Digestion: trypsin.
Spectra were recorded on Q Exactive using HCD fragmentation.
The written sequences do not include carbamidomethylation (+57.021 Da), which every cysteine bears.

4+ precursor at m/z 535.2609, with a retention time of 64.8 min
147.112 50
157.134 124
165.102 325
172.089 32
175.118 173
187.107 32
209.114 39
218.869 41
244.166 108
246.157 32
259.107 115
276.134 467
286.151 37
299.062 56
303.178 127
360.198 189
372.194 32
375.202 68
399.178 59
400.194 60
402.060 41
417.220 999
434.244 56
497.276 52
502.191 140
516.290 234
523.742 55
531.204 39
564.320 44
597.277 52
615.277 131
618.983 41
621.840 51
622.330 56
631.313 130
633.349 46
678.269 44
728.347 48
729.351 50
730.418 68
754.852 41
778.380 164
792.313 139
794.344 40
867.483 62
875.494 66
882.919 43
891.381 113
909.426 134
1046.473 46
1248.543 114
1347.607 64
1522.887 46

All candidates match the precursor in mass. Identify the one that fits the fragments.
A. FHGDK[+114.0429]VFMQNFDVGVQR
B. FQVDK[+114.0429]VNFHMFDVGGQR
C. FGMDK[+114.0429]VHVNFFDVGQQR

B
A count of matched b and y ions gives 2 for A, 14 for B and 2 for C.

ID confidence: almost certain, 99%
Fragment matches: 175.12 is y1+, 303.18 is y2+, 360.20 is y3+, 417.22 is y4+, 209.11 is y4++, 516.29 is y5+, 631.31 is y6+, 778.38 is y7+, 909.43 is y8+, 1046.47 is y9+, 523.74 is y9++, 597.28 is y10++, 276.13 is b2+, 375.20 is b3+, 286.15 is y2-NH3+, 172.09 is y3-NH3++, 400.19 is y4-NH3+, 259.11 is b2-NH3+, 399.18 is internal NFH, 531.20 is internal HMFD